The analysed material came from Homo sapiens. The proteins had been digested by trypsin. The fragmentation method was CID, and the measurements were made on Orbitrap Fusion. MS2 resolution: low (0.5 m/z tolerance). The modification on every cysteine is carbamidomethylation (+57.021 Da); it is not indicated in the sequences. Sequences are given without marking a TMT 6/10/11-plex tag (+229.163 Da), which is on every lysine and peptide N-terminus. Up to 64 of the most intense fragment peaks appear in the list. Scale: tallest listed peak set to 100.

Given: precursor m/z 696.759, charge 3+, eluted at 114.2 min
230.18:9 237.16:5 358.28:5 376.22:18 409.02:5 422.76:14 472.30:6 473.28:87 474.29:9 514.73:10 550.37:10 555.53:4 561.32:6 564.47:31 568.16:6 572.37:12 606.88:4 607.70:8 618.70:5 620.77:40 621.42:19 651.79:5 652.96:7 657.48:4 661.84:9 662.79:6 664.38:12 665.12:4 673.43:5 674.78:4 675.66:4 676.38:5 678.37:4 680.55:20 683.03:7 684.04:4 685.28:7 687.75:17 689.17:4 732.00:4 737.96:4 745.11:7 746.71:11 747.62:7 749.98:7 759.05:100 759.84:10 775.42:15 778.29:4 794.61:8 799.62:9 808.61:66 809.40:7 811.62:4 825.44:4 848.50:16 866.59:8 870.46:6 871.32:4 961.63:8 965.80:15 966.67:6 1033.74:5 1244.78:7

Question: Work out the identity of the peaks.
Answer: y_2²⁺ at 237.16; y_1 at 376.22; b_3²⁺ at 422.76; y_2 at 473.28; y_2 M+1 at 474.29; b_5²⁺ at 514.73; b_6²⁺ at 564.47; y_3 at 572.37; b_7²⁺ at 620.77; y_10²⁺ at 687.75; b_9²⁺ at 759.05; b_10-H2O²⁺ at 799.62; b_10²⁺ at 808.61; y_5 at 848.50; y_6 at 961.63; y_9 at 1244.78

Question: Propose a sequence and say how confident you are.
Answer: QKEPSVLFEVPK, high